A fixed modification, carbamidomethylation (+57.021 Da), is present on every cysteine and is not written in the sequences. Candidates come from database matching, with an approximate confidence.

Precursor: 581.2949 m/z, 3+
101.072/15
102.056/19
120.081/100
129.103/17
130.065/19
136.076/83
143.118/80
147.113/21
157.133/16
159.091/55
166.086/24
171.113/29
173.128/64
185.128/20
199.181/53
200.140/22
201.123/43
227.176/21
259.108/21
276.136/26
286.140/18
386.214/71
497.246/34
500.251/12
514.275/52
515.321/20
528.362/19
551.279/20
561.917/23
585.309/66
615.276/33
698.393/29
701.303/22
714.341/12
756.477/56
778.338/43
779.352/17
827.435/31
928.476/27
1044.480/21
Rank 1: WWAQEITELAQGPGR (confident, 99%)
Molecular formula: C79H116N22O23
Monoisotopic mass: 1740.8584 Da
Bond coverage: 7 of 14
Taxon: Homo sapiens
Precursor neutral mass: 1740.863 Da
Stretches of unproven order: W1-E5, G12-R15
Interpreted peaks: 101.072 (Q immonium) | 102.056 (E immonium) | 159.091 (W immonium) | 386.214 (y4) | 497.246 (y5-NH3) | 514.275 (y5) | 585.309 (y6) | 698.393 (y7) | 701.303 (b5) | 827.435 (y8) | 928.476 (y9) | 1044.480 (b8)

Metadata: The material is from Homo sapiens. Sample details: material: prostate tissue, FFPE radical prostatectomy; extract: whole cell protein extract, FASP digest; method: super-SILAC spike-in, SAX fractionation, Q Exactive. Digestion enzyme: trypsin. The method of fragmentation was HCD.